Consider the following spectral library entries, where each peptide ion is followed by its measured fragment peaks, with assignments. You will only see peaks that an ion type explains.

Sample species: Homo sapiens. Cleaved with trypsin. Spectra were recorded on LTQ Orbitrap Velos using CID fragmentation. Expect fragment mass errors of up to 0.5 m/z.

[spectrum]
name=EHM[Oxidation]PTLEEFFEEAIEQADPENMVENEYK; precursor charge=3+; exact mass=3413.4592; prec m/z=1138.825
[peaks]
553.11; 12 [y4]
682.28; 21 [y5]
683.27; 8 [y5 iso1]
781.39; 8 [y6]
803.92; 12 [b13++]
860.46; 8 [b14++]
912.50; 8 [y7]
924.84; 8 [b15++]
983.51; 10 [b8]
1015.63; 11 [b17-H2O++]
1024.59; 19 [b17++]
1026.41; 11 [y8]
1082.07; 59 [b18++]
1252.48; 93 [y10]
1253.49; 43 [y10 iso1]
1277.49; 15 [b10]
1317.85; 14 [b22++]
1367.50; 100 [y11]
1368.62; 35 [y11 iso1]
1431.93; 12 [b24++]
1438.59; 28 [y12]
1439.55; 13 [y12 iso1]
1553.12; 9 [b26++]
1695.70; 15 [y14]
1719.76; 14 [b14]
1720.85; 8 [b14 iso1]
Confidence: 95%